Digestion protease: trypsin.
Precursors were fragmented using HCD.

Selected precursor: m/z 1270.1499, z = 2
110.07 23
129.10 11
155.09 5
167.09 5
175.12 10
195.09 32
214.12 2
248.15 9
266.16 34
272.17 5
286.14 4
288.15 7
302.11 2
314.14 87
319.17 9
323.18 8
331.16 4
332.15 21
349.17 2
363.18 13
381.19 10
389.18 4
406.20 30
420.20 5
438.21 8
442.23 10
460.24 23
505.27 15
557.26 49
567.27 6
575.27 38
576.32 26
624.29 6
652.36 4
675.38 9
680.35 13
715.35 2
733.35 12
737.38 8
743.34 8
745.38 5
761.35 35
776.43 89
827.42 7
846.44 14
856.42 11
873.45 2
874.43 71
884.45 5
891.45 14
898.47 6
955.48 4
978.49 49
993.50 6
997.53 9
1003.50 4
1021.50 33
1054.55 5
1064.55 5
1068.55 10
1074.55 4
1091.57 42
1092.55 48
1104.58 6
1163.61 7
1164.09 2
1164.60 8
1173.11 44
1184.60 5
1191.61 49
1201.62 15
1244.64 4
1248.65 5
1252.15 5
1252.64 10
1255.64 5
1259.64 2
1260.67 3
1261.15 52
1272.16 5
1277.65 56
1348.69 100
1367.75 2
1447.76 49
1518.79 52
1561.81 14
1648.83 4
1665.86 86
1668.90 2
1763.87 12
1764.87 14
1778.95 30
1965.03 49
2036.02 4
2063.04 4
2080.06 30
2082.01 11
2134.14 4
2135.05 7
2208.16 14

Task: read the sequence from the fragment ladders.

Precursor neutral mass is 2538.285 Da (m/z 1270.1499, charge state 2+).

y series read C-terminus first; origin at water plus a proton (19.018):
y1 175.12: +156.10 = R
y3 319.17: +144.05 = tentatively G + S, order unknown
y4 406.20: +87.03 = S
y5 505.27: +99.07 = V
y6 576.32: +71.05 = A
y7 675.38: +99.06 = V
y8 776.43: +101.05 = T
y9 891.45: +115.02 = D
y10 978.49: +87.04 = S
y11 1091.57: +113.08 = L/I
y12 1277.65: +186.08 = W
y13 1348.69: +71.04 = A
y14 1447.76: +99.07 = V
y15 1518.79: +71.03 = A
y16 1665.86: +147.07 = F
y17 1778.95: +113.09 = L/I
y18 1965.03: +186.08 = W
y19 2080.06: +115.03 = D
y20 2208.16: +128.10 = K
Last y -> MH+ (whole peptide): 331.13 = an unread stretch

The b-ion series, read from the N-terminus, with a start of 1.007 (one proton):
b2 195.09: +194.08 = tentatively G + H, order unknown
b3 332.15: +137.06 = H
b4 460.24: +128.09 = K
b5 575.27: +115.03 = D
b6 761.35: +186.08 = W
b7 874.43: +113.08 = L/I
b8 1021.50: +147.07 = F
b9 1092.55: +71.05 = A
b10 1191.61: +99.06 = V
b(n) 1561.81: +370.20 = an unread stretch
b(n) 1648.83: +87.02 = S
b(n) 1763.87: +115.04 = D

The steps fix (194.08 Da)HKDWLFAVAWLSDTVAVS(144.05 Da)R, where a mass stands for residues that they leave open. Any L could be I.

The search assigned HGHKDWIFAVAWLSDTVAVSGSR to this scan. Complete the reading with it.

194.08 = HG (calculated 194.080)
144.05 = GS (calculated 144.053)
The peptide's calculated mass is 2538.277 Da.

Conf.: very strong
Annotation: y1 = 175.12 | y3 = 319.17 | y4 = 406.20 | y5 = 505.27 | y6 = 576.32 | y7 = 675.38 | y8 = 776.43 | y9 = 891.45 | y10 = 978.49 | y11 = 1091.57 | y12 = 1277.65 | y13 = 1348.69 | y14 = 1447.76 | y15 = 1518.79 | y16 = 1665.86 | y17 = 1778.95 | y18 = 1965.03 | y19 = 2080.06 | y20 = 2208.16 | y20^2 = 1104.58 | y21^2 = 1173.11 | y22^2 = 1201.62 | b2 = 195.09 | b3 = 332.15 | b4 = 460.24 | b5 = 575.27 | b6 = 761.35 | b7 = 874.43 | b8 = 1021.50 | b9 = 1092.55 | b10 = 1191.61 | b13 = 1561.81 | b14 = 1648.83 | b15 = 1763.87 | y4-17 = 389.18 | y9-18 = 873.45 | y12-18 = 1259.64 | y19-17 = 2063.04 | y21-18^2 = 1164.09 | y21-17^2 = 1164.60 | b3-18 = 314.14 | b4-18 = 442.23 | b5-18 = 557.26 | b6-18 = 743.34 | b7-18 = 856.42 | b8-18 = 1003.50 | b11-18 = 1244.64 | a2 = 167.09 | a6 = 733.35 | a7 = 846.44 | a8 = 993.50 | a10 = 1163.61 | parent-18^2 = 1261.15 | internal HK = 266.16 | internal DW = 302.11 | internal GHK = 323.18 | internal VSGS = 331.16 | internal HKD = 381.19 | internal GHKD = 438.21 | internal HKDW = 567.27 | imm. H = 110.07 | b15 isotope = 1764.87